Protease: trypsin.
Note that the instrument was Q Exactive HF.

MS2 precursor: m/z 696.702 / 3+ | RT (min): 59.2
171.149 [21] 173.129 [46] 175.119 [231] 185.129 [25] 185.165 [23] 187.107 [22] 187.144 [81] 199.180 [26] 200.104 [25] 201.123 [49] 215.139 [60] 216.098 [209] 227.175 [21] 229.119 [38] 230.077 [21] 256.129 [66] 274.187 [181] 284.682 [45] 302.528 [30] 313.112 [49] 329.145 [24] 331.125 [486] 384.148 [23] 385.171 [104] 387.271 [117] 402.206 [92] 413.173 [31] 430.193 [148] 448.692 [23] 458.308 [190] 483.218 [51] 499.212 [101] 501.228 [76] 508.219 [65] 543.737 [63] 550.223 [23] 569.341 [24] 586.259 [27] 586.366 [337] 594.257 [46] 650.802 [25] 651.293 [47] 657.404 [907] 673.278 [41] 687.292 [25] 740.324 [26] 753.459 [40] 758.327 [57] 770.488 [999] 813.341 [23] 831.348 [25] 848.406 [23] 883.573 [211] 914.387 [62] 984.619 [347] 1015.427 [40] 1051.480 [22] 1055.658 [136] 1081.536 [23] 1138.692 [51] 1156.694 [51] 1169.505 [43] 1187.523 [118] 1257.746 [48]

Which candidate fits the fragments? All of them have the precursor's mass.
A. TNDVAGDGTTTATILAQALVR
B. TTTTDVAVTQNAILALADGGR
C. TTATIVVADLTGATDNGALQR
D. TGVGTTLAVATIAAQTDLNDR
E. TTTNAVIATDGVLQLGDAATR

Answer: A

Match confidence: very strong
Fragment annotation: y7 = 770.488 | y6 = 657.404 | b3 = 331.125 | y9 = 984.619 | y5 = 586.366 | y1 = 175.119 | y8 = 883.573 | b2 = 216.098 | y4 = 458.308 | y2 = 274.187 | b4 = 430.193 | y10 = 1055.658 | b13-H2O = 1187.523 | y3 = 387.271 | int TI-CO = 187.144 | b5 = 501.228 | b10-H2O = 914.387 | int TI = 215.139 | b5-H2O = 483.218 | y11 = 1156.694 | y11-H2O = 1138.692 | b3-H2O = 313.112 | y12 = 1257.746 | b7 = 673.278 | b11-H2O = 1015.427 | y7-NH3 = 753.459 | int IL-CO = 199.180 | int LA = 185.129 | b9 = 831.348 | int AQ = 200.104 | y5-NH3 = 569.341 | int NDV = 329.145 | b9-H2O = 813.341 | int ND = 230.077 | int IL = 227.175